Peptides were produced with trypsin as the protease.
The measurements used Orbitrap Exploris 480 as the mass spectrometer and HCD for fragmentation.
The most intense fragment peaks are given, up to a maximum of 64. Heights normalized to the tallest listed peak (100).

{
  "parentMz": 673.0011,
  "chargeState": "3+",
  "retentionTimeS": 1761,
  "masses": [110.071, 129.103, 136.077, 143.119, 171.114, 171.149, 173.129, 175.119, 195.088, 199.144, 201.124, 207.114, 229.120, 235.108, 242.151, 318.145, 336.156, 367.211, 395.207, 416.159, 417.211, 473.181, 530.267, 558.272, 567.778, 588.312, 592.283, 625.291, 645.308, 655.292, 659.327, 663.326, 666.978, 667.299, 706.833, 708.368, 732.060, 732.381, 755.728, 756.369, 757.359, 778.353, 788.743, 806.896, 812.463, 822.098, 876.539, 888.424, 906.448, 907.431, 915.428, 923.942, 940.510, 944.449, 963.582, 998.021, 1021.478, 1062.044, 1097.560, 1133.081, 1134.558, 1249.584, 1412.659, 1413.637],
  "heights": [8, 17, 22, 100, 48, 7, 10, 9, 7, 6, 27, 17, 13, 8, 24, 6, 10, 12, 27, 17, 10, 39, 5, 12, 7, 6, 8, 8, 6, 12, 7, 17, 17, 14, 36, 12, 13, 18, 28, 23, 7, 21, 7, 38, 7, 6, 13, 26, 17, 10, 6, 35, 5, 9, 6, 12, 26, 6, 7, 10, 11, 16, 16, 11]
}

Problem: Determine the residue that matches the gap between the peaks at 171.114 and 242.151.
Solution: Between the peaks lies a gap of 71.037, matching alanine (A), for which the residue mass is 71.037.

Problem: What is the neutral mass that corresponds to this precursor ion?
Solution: Neutral mass = 3 × (m/z − 1.00728) = 2015.981 Da.

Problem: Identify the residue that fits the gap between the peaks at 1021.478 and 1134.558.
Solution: The separation is 113.080, consistent with leucine or isoleucine (L/I) at residue mass 113.084.

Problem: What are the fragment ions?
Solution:
175.119 y1 +R
592.283 y5
663.326 y6 +A
778.353 y7 +D
906.448 y8 +K
1021.478 y9 +D
1134.558 y10 +I
567.778 y10(2+)
1249.584 y11 +D
625.291 y11(2+)
1412.659 y12 +Y
706.833 y12(2+)
756.369 y13(2+) +V
806.896 y14(2+) +T
888.424 y15(2+) +Y
923.942 y16(2+) +A
171.114 b2 +GI
242.151 b3 +A
645.308 y6-H2O
915.428 y16-NH3(2+)
143.119 a2
173.129 internal TV-CO
201.124 internal TV
207.114 internal AY-CO
229.120 internal DI
235.108 internal AY
318.145 internal AYT-H2O
336.156 internal AYT
136.077 imm Y

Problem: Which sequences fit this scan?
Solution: {"GIAYTVYDIDKDATANMR": "high"}